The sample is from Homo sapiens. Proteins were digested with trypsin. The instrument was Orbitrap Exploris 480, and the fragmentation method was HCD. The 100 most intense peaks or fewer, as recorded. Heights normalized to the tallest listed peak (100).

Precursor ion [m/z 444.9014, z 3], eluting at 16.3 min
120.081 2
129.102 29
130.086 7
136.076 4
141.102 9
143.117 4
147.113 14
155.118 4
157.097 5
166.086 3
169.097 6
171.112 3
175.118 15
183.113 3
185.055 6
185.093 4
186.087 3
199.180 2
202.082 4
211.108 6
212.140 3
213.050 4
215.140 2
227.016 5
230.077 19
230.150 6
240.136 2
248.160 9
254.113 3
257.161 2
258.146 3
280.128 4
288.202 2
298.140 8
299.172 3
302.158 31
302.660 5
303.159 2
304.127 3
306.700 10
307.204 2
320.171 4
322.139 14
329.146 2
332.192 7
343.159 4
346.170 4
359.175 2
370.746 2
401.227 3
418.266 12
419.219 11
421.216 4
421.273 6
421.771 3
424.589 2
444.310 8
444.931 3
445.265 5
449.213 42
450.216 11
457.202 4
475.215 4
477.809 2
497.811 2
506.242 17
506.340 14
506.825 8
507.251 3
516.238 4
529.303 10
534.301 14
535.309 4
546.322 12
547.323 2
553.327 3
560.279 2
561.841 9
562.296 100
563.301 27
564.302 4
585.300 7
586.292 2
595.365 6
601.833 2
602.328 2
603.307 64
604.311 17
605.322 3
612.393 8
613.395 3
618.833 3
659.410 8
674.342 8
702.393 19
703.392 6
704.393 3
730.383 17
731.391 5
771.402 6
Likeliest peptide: RYELPAPSSGQK
P(correct): 99%
Mods: none
Precursor error: -0.7 ppm
Explained intensity: 61%
Bond coverage: 8 of 11
From protein: Pre-mRNA-splicing factor SPF27 (BCAS2, O75934)
Protein positions: 86-97
Annotation:
y1 147.113
y3 332.192
y4 419.219
y6 603.307
y6^2 302.158
y7 674.342
y8 771.402
b2 320.171
b3 449.213
b4 562.296
b6 730.383
y1-18 129.102
y1-17 130.086
y2-18 257.161
y2-17 258.146
y6-18 585.300
y6-17 586.292
a3 421.216
a4 534.301
a6 702.393
int(PA-28) 141.102
int(PS-28) 157.097
int(PA) 169.097
int(PS) 185.093
int(GQ) 186.087
int(PSSG) 329.146
int(APSS) 343.159
int(PSSGQ) 457.202
imm Y 136.076
y6^2 iso1 302.660
y6^2 iso2 303.159
b3 iso1 450.216
a4 iso1 535.309
b4 iso1 563.301
b4 iso2 564.302
y6 iso1 604.311
a6 iso1 703.392
a6 iso2 704.393
b6 iso1 731.391